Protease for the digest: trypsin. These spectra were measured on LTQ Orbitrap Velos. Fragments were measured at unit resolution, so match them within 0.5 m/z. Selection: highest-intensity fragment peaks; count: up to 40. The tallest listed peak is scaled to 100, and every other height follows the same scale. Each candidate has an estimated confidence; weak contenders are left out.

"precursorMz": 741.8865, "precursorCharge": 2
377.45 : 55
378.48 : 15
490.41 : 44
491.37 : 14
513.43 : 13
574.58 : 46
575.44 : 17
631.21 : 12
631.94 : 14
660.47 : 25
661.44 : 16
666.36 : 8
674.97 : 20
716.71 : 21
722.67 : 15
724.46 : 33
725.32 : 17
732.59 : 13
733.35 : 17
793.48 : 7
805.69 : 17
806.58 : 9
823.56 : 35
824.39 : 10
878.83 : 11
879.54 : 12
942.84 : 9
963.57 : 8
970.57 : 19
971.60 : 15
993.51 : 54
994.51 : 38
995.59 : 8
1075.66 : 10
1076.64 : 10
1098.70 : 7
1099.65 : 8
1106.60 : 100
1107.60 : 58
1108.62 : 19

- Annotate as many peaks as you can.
  y3 (377.45), y4 (490.41), y7 (823.56), y8 (970.57), y9 (1098.70), b5 (513.43), b9 (993.51), b10 (1106.60), y6 or b6 (660.47), y3 isotope (378.48), y4 isotope (491.37), y7 isotope (824.39), y8 isotope (971.60), b9 isotope (994.51), b10 isotope (1107.60)

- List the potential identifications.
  {"DGVLQFYGLLPNF": "high"}